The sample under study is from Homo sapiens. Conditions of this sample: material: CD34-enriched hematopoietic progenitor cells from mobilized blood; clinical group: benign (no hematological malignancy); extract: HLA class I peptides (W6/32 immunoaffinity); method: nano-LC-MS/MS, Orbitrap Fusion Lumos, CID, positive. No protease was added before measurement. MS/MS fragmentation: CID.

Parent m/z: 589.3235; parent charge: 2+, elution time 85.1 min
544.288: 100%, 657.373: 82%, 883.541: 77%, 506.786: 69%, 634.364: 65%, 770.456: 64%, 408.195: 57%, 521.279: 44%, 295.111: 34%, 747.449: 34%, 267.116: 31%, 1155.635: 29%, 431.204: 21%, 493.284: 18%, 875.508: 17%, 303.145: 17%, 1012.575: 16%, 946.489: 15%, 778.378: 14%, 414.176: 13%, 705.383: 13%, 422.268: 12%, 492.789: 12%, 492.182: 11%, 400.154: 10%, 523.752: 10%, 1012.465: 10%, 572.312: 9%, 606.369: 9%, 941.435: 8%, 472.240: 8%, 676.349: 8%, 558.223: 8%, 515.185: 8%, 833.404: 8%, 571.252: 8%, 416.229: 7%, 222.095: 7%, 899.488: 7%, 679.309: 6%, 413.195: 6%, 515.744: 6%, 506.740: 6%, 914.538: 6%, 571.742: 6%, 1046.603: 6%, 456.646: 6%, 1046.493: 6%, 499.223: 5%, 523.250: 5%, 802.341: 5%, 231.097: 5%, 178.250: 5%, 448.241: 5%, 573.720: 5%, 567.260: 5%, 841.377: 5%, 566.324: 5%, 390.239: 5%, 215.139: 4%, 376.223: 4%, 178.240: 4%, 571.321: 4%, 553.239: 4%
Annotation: 303.145 y2, 431.204 y3, 544.288 y4, 657.373 y5, 770.456 y6, 883.541 y7, 1046.603 y8, 295.111 b2, 408.195 b3, 521.279 b4, 634.364 b5, 747.449 b6, 875.508 b7, 506.786 b8^2, 413.195 y3-H2O, 414.176 y3-NH3, 267.116 a2, 493.284 a4, 606.369 a5, 390.239 internal YLL
Putative IDs:
#1 MYLLILQHF (99%)
PTMs: none
Chemical formula: C58H88N12O12S
Explained intensity: 69%
Bonds covered: 8 of 8
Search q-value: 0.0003
Protein match: Nucleotide-binding oligomerization domain-containing protein 2 (NOD2, Q9HC29)
Residues: 513-521
Taxon: Homo sapiens